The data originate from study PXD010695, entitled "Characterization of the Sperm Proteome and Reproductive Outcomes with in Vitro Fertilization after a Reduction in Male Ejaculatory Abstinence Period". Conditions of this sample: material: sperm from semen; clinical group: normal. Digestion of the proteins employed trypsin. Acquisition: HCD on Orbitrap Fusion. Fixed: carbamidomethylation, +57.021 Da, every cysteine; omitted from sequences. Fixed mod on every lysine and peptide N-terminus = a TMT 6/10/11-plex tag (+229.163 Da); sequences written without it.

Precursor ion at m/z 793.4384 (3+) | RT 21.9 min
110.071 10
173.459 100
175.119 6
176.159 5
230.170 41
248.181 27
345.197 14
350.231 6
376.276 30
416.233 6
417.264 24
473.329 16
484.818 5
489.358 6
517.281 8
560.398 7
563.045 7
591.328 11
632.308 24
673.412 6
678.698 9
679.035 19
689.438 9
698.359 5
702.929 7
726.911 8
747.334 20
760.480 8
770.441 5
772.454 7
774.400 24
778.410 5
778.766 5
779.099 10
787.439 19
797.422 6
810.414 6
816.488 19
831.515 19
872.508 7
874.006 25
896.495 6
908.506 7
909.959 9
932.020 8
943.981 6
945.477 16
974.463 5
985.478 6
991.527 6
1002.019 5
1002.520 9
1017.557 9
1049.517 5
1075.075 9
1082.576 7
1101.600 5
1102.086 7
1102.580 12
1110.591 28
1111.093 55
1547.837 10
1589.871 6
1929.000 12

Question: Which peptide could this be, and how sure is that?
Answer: DATN(deam)DQVTKDAAEAIK
Chance of being right: 99%

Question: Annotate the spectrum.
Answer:
376.276: y1+
489.358: y2+
560.398: y3+
689.438: y4+
760.480: y5+
831.515: y6+
702.929: y9++
816.488: y11++
874.006: y12++
1017.557: y15++
345.197: b1+
416.233: b2+
517.281: b3+
632.308: b4+
747.334: b5+
974.463: b7+
774.400: b10++
909.959: b13++
945.477: b14++
1002.019: b15++
787.439: precursor-H2O+++
673.412: int VTKD
230.170: whole tag
1002.520: b15++ M+1

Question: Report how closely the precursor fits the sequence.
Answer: Calculated m/z: 793.4388; error: -0.5 ppm.

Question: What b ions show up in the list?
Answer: b1, b2, b3, b4, b5, b7, b10, b13, b14 and b15.

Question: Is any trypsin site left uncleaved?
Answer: 1, located after K9.